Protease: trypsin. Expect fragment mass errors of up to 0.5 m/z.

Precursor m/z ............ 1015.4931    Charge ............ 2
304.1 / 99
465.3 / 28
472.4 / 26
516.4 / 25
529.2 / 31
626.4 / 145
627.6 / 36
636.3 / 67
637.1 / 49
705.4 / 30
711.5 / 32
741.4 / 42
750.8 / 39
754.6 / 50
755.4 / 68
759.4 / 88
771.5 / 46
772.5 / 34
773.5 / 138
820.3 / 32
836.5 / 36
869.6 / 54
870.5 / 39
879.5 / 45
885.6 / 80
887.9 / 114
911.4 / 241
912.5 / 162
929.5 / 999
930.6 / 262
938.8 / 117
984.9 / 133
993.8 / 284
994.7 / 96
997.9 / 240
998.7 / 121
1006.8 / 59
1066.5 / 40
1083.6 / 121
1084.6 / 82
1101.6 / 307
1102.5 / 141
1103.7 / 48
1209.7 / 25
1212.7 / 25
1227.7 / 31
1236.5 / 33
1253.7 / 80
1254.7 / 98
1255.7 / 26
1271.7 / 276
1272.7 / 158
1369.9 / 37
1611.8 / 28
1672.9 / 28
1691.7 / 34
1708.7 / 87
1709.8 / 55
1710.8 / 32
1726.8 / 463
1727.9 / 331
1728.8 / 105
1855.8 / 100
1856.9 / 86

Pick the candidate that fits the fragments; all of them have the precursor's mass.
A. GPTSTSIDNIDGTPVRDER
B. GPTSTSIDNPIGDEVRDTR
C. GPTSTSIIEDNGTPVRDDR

A

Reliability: firm, 99%
Peak annotations:
* 304.1 = y2
* 771.5 = y6
* 929.5 = y8
* 1271.7 = y11
* 636.3 = y11++
* 887.9 = y16++
* 938.8 = y17++
* 759.4 = b8
* 1101.6 = b11
* 1611.8 = b16
* 1726.8 = b17
* 1855.8 = b18
* 754.6 = y6-NH3
* 911.4 = y8-H2O
* 1253.7 = y11-H2O
* 1254.7 = y11-NH3
* 626.4 = b7-H2O
* 741.4 = b8-H2O
* 1083.6 = b11-H2O
* 627.6 = b7-H2O 13C
* 930.6 = y8 13C
* 1102.5 = b11 13C
* 1255.7 = y11-NH3 13C
* 1272.7 = y11 13C
* 1727.9 = b17 13C
* 1856.9 = b18 13C